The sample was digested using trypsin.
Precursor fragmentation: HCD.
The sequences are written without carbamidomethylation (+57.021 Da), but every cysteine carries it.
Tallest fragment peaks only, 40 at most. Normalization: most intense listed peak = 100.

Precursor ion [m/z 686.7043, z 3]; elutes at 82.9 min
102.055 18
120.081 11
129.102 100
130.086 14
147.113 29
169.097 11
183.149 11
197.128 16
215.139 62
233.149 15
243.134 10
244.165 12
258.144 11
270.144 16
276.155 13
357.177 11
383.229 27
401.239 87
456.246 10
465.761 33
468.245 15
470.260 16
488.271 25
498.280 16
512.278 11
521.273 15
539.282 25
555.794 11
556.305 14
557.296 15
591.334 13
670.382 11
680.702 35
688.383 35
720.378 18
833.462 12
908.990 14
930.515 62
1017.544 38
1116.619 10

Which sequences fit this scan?
1) EIKDAKEQVSPLETTLEK | high, 99%

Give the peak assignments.
mz,ion
102.06,a1+
129.10,y1-H2O+
130.09,y1-NH3+
147.11,y1+
215.14,a2+
243.13,b2+
258.14,y2-H2O+
270.14,b5-H2O++
276.16,y2+
357.18,int EQV
465.76,y8++
468.25,b4-H2O+
512.28,b9-H2O++
539.28,b5-H2O+
555.79,b10-H2O++
557.30,b5+
591.33,y5+
680.70,prec-H2O+++
720.38,y6+
833.46,y7+
930.52,y8+
1017.54,y9+
1116.62,y10+

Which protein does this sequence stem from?
DNA repair protein RAD50 (RAD50, Q92878), residues 904 to 921.